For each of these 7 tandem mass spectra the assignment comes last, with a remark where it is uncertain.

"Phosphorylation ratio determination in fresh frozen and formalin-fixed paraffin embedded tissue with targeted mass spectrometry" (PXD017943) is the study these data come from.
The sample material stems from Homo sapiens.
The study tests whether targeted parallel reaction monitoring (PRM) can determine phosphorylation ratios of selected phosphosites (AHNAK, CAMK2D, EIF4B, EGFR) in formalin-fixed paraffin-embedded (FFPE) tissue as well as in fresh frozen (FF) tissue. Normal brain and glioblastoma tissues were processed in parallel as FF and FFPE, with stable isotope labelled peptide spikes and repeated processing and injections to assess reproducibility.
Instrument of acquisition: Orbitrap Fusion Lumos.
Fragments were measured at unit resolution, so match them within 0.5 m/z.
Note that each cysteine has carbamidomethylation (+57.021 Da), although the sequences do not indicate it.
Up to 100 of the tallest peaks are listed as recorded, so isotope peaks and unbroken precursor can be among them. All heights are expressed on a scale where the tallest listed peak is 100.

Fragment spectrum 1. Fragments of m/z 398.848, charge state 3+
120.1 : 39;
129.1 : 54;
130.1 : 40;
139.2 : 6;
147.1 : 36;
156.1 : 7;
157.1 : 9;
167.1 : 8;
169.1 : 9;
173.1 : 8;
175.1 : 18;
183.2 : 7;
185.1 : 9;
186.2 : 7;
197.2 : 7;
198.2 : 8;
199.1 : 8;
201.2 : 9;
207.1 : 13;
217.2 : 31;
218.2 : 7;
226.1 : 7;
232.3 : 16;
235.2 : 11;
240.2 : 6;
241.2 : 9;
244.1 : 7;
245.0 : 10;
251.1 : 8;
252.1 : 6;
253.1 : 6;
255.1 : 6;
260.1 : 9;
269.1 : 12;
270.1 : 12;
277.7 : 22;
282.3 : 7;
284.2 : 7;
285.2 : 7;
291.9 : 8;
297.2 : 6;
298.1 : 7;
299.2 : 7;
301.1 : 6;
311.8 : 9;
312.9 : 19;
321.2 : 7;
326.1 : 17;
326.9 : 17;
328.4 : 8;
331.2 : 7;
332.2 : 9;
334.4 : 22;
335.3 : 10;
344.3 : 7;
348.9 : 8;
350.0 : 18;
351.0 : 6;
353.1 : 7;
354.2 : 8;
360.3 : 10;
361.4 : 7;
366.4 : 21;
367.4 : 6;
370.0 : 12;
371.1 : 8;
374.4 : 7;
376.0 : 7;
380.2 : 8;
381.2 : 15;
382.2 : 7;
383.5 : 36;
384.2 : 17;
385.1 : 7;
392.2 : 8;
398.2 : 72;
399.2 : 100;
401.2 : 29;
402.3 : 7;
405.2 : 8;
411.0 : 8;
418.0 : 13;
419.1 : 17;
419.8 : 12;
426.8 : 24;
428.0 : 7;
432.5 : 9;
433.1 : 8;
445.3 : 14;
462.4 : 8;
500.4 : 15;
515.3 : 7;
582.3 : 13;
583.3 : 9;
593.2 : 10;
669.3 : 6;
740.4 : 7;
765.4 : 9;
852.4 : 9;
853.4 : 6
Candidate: PFS(+79.97)NSHNALK (80%) / PFSNS(+79.97)HNALK (20%)
Protein match: Creatine kinase B-type (CKB, P12277) | Position in protein: 2-11
Peak assignments (best match): y1 (147.1) | y2 (260.1) | y3 (331.2) | y4 (445.3) | y5 (582.3) | y5^2+ (291.9) | y6 (669.3) | y7^2+ (392.2) | b2 (245.0) | y1-H2O (129.1) | y8-H3PO4^2+ (426.8) | b6-H3PO4^2+ (326.9) | a2 (217.2) | a3 (384.2) | b7-H3PO4^2+ or y7-H2O^2+ (383.5) | parent-H3PO4^3+ (366.4) | Imm-F (120.1)

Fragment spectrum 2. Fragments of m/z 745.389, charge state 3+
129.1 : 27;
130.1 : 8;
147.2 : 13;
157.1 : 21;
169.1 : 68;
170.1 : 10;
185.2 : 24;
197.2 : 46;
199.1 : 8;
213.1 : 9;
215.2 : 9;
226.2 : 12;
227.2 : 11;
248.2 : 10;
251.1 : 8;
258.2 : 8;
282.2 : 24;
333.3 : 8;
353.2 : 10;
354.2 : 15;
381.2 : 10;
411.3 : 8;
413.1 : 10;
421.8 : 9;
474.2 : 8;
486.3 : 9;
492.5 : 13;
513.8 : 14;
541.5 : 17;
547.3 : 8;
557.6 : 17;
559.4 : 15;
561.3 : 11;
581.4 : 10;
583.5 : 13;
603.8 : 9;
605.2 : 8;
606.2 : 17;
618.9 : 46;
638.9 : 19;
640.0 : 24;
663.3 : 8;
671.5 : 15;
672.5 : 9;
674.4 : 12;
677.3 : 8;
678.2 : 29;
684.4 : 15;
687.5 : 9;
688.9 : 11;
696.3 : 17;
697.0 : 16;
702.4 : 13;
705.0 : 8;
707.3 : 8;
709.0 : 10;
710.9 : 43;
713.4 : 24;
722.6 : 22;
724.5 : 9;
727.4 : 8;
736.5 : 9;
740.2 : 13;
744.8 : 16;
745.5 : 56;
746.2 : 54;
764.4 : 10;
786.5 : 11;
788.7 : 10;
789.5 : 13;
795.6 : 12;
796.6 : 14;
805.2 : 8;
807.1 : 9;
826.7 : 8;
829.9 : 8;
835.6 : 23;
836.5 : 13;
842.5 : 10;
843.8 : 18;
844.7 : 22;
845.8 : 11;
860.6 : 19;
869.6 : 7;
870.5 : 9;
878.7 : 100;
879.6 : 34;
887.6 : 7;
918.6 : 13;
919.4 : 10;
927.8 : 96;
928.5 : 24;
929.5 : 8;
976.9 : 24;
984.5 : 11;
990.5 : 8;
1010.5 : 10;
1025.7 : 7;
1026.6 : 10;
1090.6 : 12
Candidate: LAPVPSPEPQKPAPVS(+79.97)PESVK (85%) / LAPVPS(+79.97)PEPQKPAPVSPESVK (15%)
PTMs: phosphorylation on S16 | Bond coverage: 9 of 20 | Protein match: Chromosome alignment-maintaining phosphoprotein 1 (CHAMP1, Q96JM3) | Position in protein: 199-219
Peak assignments (best match): y1 (147.2) | y3 (333.3) | y5 (559.4) | y10 (1090.6) | y13^2+ (722.6) | y15^2+ (835.6) | y17^2+ (927.8) | y17^3+ (618.9) | y19^2+ (1025.7) | b2 (185.2) | b3 (282.2) | b4 (381.2) | y1-H2O (129.1) | y7-H3PO4 (727.4) | b6-H2O (547.3) | b16-H3PO4^2+ (789.5) | a2 (157.1) | y18^2+ or y19-H3PO4^2+ (976.9)

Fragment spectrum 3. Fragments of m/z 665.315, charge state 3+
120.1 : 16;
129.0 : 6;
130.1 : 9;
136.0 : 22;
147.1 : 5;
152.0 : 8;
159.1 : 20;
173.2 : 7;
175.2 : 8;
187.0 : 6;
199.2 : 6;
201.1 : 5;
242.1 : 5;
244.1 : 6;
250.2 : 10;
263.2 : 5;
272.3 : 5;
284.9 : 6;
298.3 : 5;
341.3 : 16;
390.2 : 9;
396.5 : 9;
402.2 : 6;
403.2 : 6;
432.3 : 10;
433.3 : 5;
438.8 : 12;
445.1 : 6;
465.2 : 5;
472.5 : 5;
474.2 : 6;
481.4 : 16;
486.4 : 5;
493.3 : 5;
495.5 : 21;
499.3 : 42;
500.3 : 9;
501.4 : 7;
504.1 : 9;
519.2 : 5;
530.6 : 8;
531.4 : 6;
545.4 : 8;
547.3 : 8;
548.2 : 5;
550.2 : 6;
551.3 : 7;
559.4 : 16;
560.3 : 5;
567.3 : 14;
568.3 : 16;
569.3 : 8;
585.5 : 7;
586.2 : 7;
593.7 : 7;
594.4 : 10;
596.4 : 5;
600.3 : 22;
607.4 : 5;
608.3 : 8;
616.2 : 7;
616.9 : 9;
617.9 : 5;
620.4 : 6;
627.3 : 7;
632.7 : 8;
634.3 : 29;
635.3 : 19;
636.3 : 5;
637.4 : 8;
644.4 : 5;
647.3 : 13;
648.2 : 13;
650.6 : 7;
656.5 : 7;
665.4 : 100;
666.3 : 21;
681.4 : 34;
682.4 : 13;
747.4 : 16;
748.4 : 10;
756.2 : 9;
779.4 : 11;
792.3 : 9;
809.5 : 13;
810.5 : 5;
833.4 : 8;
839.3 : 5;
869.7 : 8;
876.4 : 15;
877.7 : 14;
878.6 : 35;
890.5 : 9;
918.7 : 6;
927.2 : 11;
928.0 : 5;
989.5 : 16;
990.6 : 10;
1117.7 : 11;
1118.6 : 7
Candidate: ASFSRPT(+79.97)FLQLS(+79.97)PGGLR (70%) / ASFS(+79.97)RPTFLQLS(+79.97)PGGLR (25%)
Protein match: Protein phosphatase 1J (PPM1J, Q5JR12) | Position in protein: 65-81
Peak assignments (best match): y1 (175.2) | y4 (402.2) | y5 (499.3) | y7 (779.4) | y15^2+ (918.7) | b2 (159.1) | b10^2+ (608.3) | y6-H3PO4 (568.3) | y7-H3PO4 (681.4) | b8-H3PO4 (876.4) | b8-H3PO4^2+ (438.8) | b9-H3PO4 (989.5) | b9-H3PO4^2+ (495.5) | b10-H3PO4^2+ (559.4) | y8-H3PO4 or b7-H2O (809.5) | parent-H3PO4^3+ (632.7) | Imm-F (120.1) | y5 isotope (500.3) | y6-H3PO4 isotope (569.3) | y7-H3PO4 isotope (682.4) | b9-H3PO4 isotope (990.6)

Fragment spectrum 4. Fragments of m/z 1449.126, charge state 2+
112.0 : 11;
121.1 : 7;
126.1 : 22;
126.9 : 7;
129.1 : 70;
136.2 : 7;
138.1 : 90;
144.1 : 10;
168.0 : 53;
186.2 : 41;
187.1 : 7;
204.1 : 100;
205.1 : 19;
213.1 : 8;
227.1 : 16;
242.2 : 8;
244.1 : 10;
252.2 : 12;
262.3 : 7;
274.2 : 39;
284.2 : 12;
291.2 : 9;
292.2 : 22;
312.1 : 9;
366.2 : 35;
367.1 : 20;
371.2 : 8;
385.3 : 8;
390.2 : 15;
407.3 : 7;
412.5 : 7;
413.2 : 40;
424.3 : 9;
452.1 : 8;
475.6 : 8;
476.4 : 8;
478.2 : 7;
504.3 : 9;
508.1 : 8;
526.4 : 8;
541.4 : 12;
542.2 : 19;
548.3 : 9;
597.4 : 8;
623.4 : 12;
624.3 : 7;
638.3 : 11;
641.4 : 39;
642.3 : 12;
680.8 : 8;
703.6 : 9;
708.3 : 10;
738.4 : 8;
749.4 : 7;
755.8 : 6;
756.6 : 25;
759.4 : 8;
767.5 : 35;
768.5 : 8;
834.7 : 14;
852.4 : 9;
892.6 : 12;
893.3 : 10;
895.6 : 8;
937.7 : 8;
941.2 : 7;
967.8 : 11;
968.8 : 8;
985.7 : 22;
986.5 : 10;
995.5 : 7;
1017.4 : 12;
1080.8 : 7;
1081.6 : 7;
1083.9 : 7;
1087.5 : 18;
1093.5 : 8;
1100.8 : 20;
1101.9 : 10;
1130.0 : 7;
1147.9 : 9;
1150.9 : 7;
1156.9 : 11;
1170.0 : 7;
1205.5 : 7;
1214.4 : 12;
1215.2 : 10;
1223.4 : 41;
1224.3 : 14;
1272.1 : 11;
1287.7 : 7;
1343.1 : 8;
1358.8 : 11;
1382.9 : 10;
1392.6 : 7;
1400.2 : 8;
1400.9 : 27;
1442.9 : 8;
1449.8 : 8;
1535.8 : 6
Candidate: LLKPGEEPSEYT(+79.97)DEEDTKDHNKQD (50%) / LLKPGEEPS(+79.97)EYTDEEDTKDHNKQD (45%)
Protein match: Membrane-associated progesterone receptor component 2 (PGRMC2, O15173) | Position in protein: 200-223
Peak assignments (best match): y2 (262.3) | y3 (390.2) | y4 (504.3) | y5 (641.4) | y6 (756.6) | y8 (985.7) | y9 (1100.8) | y11 (1358.8) | y21^2+ (1272.1) | y23^2+ (1392.6) | b2 (227.1) | b6 (638.3) | b7 (767.5) | b10 (1080.8) | y2-H2O (244.1) | y5-H2O (623.4) | y6-H2O (738.4) | b7-H2O (749.4) | a4 (424.3) | y21-H3PO4^2+ or y20^2+ (1223.4) | parent-H3PO4^2+ (1400.2) | Imm-Y (136.2) | y5 isotope (642.3) | b7 isotope (768.5) | y8 isotope (986.5) | y9 isotope (1101.9)

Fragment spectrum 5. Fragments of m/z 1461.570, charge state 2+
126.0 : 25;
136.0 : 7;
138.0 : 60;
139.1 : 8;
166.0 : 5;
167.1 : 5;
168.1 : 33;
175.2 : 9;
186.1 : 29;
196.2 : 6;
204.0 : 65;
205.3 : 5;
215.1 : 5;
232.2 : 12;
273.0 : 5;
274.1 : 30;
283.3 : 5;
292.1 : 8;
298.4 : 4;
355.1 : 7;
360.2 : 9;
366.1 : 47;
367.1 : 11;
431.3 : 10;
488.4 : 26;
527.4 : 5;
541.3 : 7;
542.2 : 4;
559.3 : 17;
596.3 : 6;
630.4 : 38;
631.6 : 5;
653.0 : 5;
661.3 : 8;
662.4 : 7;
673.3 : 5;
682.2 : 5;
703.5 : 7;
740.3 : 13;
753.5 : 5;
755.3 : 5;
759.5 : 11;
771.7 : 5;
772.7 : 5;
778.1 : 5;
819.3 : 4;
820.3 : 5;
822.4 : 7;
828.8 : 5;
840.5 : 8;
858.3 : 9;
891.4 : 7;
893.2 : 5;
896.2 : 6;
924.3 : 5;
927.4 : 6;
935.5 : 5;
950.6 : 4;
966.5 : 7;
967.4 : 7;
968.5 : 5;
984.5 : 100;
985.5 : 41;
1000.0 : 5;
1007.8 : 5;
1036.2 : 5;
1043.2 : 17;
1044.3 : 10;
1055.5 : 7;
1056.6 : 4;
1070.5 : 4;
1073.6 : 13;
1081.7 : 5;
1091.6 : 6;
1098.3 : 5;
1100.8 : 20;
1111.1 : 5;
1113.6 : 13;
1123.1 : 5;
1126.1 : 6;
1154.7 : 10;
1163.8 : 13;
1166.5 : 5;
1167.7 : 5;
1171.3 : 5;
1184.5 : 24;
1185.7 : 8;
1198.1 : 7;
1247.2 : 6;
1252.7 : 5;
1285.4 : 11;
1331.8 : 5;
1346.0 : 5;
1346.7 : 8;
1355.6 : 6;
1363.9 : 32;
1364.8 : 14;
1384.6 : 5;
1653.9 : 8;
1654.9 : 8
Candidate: T(+79.97)TESGS(+79.97)DSESKPDQEAEPQEAAGAQGR (20%) / T(+79.97)TES(+79.97)GSDSESKPDQEAEPQEAAGAQGR (15%) / TTES(+79.97)GS(+79.97)DSESKPDQEAEPQEAAGAQGR (15%) / TT(+79.97)ESGS(+79.97)DSESKPDQEAEPQEAAGAQGR (10%) / another sequence or form (40%)
Peak assignments (best match): y1 (175.2) | y2 (232.2) | y3 (360.2) | y4 (431.3) | y5 (488.4) | y6 (559.3) | y7 (630.4) | y8 (759.5) | y10 (984.5) | y11 (1113.6) | y12 (1184.5) | y16 (1653.9) | y17^2+ (891.4) | y21^2+ (1100.8) | y2-NH3 (215.1) | y6-H2O (541.3) | y10-H2O (966.5) | y12-H2O (1166.5) | y23-H3PO4^2+ (1163.8) | b7-H3PO4 (740.3) | b7-H2O (820.3) | b9-H2O (1036.2) | b11-H3PO4 (1171.3) | b19-H2O^2+ (1073.6) | y20^2+ or b10-H3PO4 (1043.2) | y10 isotope (985.5) | y12 isotope (1185.7) | y16 isotope (1654.9)

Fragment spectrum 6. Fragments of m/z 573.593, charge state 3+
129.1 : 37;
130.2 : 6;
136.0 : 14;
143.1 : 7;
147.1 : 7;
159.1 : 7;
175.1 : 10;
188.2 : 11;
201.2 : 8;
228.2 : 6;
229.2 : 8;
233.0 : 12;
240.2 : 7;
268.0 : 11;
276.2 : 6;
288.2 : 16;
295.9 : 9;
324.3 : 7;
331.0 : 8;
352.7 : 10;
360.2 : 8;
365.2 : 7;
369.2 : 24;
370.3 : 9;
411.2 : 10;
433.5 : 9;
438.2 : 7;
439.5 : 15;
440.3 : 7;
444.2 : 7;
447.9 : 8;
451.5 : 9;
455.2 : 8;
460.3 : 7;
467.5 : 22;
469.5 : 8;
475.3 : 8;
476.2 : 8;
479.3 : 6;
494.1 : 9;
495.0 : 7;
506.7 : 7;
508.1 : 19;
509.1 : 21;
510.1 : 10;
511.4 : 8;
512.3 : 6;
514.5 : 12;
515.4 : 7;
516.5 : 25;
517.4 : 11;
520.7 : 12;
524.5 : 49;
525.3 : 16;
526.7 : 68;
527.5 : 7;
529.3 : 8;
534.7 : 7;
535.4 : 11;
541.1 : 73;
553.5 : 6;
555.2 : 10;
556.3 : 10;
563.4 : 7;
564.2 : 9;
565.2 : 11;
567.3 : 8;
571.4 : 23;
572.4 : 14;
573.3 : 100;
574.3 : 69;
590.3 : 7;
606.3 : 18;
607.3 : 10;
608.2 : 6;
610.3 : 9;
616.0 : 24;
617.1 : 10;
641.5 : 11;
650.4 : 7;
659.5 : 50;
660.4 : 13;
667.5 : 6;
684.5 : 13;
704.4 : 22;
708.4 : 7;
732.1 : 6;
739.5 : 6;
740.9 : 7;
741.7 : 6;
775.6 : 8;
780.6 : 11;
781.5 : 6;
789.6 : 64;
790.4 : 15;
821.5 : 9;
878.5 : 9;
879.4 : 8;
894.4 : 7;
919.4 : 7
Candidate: ASYS(+79.97)SQHGHLGPELR (45%) / ASYSS(+79.97)QHGHLGPELR (25%) / AS(+79.97)YSSQHGHLGPELR (25%)
Protein match: Catenin delta-2 (CTNND2, Q9UQB3) | Position in protein: 397-411
Peak assignments (best match): y1 (175.1) | y2 (288.2) | y4 (514.5) | y5 (571.4) | y6 (684.5) | y7 (821.5) | y8 (878.5) | y11^2+ (616.0) | b2 (159.1) | b6 (704.4) | y5-H2O (553.5) | b6-H3PO4 (606.3) | b9-H3PO4^2+ (469.5) | y7^2+ or y11^3+ (411.2) | parent-H3PO4^3+ (541.1) | Imm-Y (136.0)

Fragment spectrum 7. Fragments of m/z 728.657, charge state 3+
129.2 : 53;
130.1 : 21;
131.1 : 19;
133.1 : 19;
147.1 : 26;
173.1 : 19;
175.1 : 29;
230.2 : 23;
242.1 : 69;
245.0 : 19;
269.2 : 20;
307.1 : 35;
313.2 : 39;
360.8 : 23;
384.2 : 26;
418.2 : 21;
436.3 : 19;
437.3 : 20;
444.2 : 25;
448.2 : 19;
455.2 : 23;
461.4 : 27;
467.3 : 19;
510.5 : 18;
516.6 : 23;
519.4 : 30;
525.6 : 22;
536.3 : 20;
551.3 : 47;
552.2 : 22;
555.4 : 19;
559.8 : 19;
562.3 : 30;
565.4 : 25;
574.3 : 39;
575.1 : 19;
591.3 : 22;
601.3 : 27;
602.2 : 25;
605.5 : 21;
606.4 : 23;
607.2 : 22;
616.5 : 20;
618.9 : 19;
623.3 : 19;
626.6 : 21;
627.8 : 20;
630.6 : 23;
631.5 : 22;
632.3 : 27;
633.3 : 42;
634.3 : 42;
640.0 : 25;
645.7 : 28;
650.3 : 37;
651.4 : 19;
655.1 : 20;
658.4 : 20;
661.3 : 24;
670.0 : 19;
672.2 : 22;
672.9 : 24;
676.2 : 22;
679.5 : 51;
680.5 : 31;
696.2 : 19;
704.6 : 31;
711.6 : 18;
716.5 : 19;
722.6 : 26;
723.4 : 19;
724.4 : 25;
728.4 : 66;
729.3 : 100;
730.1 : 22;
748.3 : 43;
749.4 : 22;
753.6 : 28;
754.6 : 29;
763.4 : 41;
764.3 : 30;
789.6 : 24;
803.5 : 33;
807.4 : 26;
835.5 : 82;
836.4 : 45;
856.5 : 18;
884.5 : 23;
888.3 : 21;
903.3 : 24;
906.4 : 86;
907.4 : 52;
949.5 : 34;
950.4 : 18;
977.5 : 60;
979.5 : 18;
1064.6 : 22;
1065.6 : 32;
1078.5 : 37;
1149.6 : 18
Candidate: IQAAAST(+79.97)PTNATAASDANTGDR (60%) / IQAAAS(+79.97)TPTNATAASDANTGDR (25%) / IQAAASTPT(+79.97)NATAASDANTGDR (10%)
Protein match: Glycogen synthase kinase-3 beta (GSK3B, P49841) | Position in protein: 384-405
Peak assignments (best match): y1 (175.1) | y4 (448.2) | y5 (562.3) | y6 (633.3) | y7 (748.3) | y8 (835.5) | y9 (906.4) | y10 (977.5) | y11 (1078.5) | y12 (1149.6) | y13^2+ (632.3) | b2 (242.1) | b3 (313.2) | b4 (384.2) | b5 (455.2) | b13^2+ (640.0) | b12-H3PO4^2+ (555.4) | b15-H3PO4^2+ (670.0) | parent-H3PO4^3+ (696.2) | y7 isotope (749.4) | y8 isotope (836.4) | y9 isotope (907.4)